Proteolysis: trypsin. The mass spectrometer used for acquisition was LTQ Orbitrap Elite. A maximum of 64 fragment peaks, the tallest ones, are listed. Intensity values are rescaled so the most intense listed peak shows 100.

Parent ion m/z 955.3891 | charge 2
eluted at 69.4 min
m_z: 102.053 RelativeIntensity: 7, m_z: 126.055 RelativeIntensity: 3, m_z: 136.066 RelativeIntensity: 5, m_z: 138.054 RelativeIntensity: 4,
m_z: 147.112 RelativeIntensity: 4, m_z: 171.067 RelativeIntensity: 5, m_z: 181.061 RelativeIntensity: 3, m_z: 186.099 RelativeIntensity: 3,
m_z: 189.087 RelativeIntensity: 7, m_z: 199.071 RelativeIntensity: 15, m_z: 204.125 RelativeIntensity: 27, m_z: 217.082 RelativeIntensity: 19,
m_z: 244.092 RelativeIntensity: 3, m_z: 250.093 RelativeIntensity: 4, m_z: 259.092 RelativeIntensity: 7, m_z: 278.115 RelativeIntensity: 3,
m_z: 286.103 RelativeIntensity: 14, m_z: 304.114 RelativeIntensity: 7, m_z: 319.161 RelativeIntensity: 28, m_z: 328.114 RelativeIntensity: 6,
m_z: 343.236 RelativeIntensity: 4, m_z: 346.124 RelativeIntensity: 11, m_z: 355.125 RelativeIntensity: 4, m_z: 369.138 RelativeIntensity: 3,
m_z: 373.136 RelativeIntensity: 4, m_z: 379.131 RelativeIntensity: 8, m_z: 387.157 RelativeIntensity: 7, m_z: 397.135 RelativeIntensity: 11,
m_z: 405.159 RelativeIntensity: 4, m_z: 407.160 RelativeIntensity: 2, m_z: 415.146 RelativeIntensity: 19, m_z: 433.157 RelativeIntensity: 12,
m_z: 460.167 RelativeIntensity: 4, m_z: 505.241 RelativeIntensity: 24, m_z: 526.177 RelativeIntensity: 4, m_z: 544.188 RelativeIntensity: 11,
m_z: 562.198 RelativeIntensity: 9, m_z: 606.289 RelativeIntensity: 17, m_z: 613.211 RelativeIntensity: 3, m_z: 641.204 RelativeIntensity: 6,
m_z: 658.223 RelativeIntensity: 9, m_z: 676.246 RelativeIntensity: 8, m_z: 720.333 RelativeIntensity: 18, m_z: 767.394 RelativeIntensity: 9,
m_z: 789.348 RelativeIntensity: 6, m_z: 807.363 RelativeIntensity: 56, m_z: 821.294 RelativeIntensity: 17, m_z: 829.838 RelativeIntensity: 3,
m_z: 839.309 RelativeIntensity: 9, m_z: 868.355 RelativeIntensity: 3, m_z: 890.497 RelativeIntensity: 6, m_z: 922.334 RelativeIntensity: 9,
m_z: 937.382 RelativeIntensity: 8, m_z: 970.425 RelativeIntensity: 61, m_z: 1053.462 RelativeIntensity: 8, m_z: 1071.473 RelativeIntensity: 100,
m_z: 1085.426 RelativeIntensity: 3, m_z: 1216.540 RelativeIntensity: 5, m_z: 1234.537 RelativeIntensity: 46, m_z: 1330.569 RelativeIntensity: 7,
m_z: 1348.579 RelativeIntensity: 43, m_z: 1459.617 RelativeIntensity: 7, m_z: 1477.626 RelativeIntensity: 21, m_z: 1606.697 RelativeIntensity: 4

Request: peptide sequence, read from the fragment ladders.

The precursor has m/z 955.3891 and charge 2+, which gives a neutral mass of 1908.764 Da.

Reading from the C-terminal end, the y series starts at water plus a proton (19.018):
y1 147.112: +128.094 = K
y3 319.161: +172.049 = a gap that may be D + G (this step gives no order)
y4 505.241: +186.080 = W
y5 606.289: +101.048 = T
y6 720.333: +114.044 = N
y7 807.363: +87.030 = S
y8 970.425: +163.062 = Y
y9 1071.473: +101.048 = T
y10 1234.537: +163.064 = Y
y11 1348.579: +114.042 = N
y12 1477.626: +129.047 = E
Delta (MH+ - last y): 432.14 = unidentified residues

b ions in order from the N-terminus, measured from a proton (1.007):
b2 217.082: +216.075 = a gap that may be D + T, or E + S (this step gives no order)
b3 304.114: +87.032 = S
b4 433.157: +129.043 = E
b5 562.198: +129.041 = E
b6 676.246: +114.048 = N
b7 839.309: +163.063 = Y

Result: (216.075 Da)SEENYTYSNTW(172.049 Da)K, incomplete where a mass is shown.

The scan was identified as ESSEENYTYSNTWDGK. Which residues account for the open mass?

216.075 Da is ES, whose residues add up to 216.075.
172.049 Da is DG, whose residues add up to 172.048.
Whole peptide: calculated 1908.765 Da, measured 1908.764.

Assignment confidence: almost certain, 99%
Interpreted peaks: 102.053 -> a1; 147.112 -> y1; 189.087 -> a2; 199.071 -> b2-H2O; 217.082 -> b2; 244.092 -> int(EN); 259.092 -> int(EE); 278.115 -> int(NY); 286.103 -> b3-H2O; 304.114 -> b3; 319.161 -> y3; 328.114 -> int(SEE-H2O); 346.124 -> int(SEE); 355.125 -> int(EEN-H2O); 373.136 -> int(EEN); 405.159 -> a4; 415.146 -> b4-H2O; 433.157 -> b4; 460.167 -> int(SEEN); 505.241 -> y4; 544.188 -> b5-H2O; 562.198 -> b5; 606.289 -> y5; 676.246 -> b6; 720.333 -> y6; 789.348 -> y7-H2O; 807.363 -> y7; 821.294 -> b7-H2O; 839.309 -> b7; 922.334 -> b8-H2O; 970.425 -> y8; 1053.462 -> y9-H2O; 1071.473 -> y9; 1234.537 -> y10; 1330.569 -> y11-H2O; 1348.579 -> y11; 1459.617 -> y12-H2O; 1477.626 -> y12